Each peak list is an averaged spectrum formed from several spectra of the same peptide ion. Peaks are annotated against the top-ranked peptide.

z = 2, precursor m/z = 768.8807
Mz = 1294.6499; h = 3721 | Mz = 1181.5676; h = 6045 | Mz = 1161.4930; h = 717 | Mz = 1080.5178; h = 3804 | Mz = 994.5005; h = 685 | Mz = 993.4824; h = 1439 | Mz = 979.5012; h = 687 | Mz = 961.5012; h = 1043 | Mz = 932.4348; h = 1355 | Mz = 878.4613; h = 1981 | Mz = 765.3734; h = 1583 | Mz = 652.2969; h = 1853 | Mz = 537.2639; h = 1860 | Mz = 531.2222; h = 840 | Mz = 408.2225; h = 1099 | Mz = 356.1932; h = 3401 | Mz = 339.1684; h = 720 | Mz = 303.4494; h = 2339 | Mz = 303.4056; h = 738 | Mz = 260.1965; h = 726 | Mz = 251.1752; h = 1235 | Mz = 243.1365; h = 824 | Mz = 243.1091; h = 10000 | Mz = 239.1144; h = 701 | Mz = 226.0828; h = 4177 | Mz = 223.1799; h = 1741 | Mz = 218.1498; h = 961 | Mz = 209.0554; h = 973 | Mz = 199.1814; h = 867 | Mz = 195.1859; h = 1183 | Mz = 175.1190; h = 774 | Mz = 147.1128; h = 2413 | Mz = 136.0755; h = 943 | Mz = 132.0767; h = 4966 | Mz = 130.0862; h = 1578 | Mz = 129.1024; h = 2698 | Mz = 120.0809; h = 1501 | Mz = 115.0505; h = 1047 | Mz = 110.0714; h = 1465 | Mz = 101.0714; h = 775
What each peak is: {"147.1128": "y1", "218.1498": "y2", "408.2225": "y3", "537.2639": "y4", "652.2969": "y5", "765.3734": "y6", "878.4613": "y7", "993.4824": "y8", "1080.5178": "y9", "1181.5676": "y10", "1294.6499": "y11", "243.1091": "b2", "356.1932": "b3", "129.1024": "y1-H2O", "130.0862": "y1-NH3", "226.0828": "b2-NH3", "339.1684": "b3-NH3", "101.0714": "immonium Q", "994.5005": "y8 13C"}
Best candidate: NQLTSDLLDEW(kyn)AK (near certain, 99%)
Modified residues: oxidation to kynurenine on W11
Formula: C66H105N17O25
From protein: Beta-barrel assembly-enhancing protease (bepA, P66948)
Protein positions: 290-302

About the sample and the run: Sample species: Escherichia coli. The fragments were produced by HCD.